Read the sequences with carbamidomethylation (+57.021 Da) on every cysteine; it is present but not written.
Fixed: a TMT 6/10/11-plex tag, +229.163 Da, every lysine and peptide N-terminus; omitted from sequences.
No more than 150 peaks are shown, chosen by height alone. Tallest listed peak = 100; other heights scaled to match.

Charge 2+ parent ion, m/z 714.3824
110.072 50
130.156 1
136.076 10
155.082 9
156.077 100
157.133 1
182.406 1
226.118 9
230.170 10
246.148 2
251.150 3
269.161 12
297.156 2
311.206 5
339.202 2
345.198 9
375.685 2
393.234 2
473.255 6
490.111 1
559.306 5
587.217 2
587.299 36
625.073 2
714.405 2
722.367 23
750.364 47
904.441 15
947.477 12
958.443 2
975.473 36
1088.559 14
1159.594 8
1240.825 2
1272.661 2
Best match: DQNYPGAIAIH
Match confidence: strong, 90%
Modified residues: only the fixed ones
Chemical formula: C61[13C]4H99N16[15N]O19
Theoretical neutral mass: 1426.7408 Da
Precursor error: +6.6 ppm
Matched intensity: 94%
Neutral mass: 1426.750 Da
Order not fixed by the main ion series: P5-G6
Ions assigned: 110.072: immonium H, 136.076: immonium Y, 155.082: PG internal, 156.077: y(1), 226.118: PGA internal, 230.170: tag ion, 251.150: y(2)-H2O, 269.161: y(2), 339.202: PGAI internal, 345.198: b(1), 473.255: b(2), 559.306: a(3), 587.299: b(3), 722.367: a(4), 750.364: b(4), 904.441: b(6), 947.477: a(7), 958.443: b(7)-NH3, 975.473: b(7), 1088.559: b(8), 1159.594: b(9)

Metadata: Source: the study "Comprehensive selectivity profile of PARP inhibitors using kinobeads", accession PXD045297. Taxonomy: Homo sapiens. Proteins were proteolysed with trypsin.